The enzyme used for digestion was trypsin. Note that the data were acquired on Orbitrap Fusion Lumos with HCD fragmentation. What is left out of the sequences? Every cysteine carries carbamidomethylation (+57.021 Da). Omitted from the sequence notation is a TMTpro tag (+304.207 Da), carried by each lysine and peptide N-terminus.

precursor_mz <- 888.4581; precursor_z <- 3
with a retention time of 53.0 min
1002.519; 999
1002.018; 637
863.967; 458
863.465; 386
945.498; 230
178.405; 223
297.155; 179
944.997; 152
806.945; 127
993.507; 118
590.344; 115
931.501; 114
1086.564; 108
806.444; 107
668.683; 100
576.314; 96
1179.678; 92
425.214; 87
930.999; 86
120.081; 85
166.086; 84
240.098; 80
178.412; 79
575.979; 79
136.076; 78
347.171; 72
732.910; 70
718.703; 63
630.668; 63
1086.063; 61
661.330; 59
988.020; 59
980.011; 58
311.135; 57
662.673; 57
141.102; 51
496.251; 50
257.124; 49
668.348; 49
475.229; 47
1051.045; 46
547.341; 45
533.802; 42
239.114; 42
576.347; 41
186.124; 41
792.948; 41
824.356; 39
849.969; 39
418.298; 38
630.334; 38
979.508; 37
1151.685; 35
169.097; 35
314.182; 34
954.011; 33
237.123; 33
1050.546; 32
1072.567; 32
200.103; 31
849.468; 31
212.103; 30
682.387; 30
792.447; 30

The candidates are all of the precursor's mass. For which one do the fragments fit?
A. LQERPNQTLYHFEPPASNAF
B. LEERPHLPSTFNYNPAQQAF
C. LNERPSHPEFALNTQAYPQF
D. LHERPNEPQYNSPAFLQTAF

Answer: B

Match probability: 0.99
Assigned peaks: 120.081 Imm-F | 136.076 Imm-Y | 166.086 y1 | 237.123 y2 | 297.155 int. PAQ | 347.171 y3-H2O | 418.298 b1 | 425.214 int. PAQQ | 475.229 y4-H2O | 496.251 int. PAQQA | 533.802 b6(2+) | 547.341 b2 | 590.344 b7(2+) | 661.330 y6 | 682.387 b9(2+) | 732.910 b10(2+) | 806.444 b11(2+) | 806.945 b11(2+) iso1 | 863.465 b12(2+) | 863.967 b12(2+) iso1 | 944.997 b13(2+) | 945.498 b13(2+) iso1 | 993.507 b14-NH3(2+) | 1002.018 b14(2+) | 1002.519 b14(2+) iso1 | 1050.546 b15(2+) | 1051.045 b15(2+) iso1 | 1086.063 b16(2+) | 1086.564 b16(2+) iso1 | 1151.685 a7 | 1179.678 b7